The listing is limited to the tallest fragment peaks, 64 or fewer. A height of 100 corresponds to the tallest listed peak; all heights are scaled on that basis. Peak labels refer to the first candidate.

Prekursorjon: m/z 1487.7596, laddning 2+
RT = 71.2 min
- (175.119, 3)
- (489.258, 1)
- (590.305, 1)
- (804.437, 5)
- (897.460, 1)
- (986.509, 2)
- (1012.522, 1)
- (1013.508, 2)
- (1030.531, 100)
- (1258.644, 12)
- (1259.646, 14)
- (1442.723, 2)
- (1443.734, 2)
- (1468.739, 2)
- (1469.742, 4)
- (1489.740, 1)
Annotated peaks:
1030.531 y8
1259.646 y10 M+1
1258.644 y10
804.437 y6
175.119 y1
1013.508 y8-NH3
1468.739 y12-H2O
1012.522 y8-H2O
590.305 y4
489.258 y3
Candidates, best first:
  (ac)-TLTDEEINRFARLDIDPETITWQR (strong)
Molecular formula: C130H204N36O44 | Monoisotopic mass: 2973.4832 Da | Matched intensity: 92% | Taxon: Homo sapiens | Order not shown by the fragments: T1-D14, I15-D16, P17-E18, T19-I20, W22-Q23

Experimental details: The sample was taken from Homo sapiens. Conditions of this sample: material: kidney tissue; method: LC-MS/MS, Q Exactive HF. The experiment used HCD for fragmentation.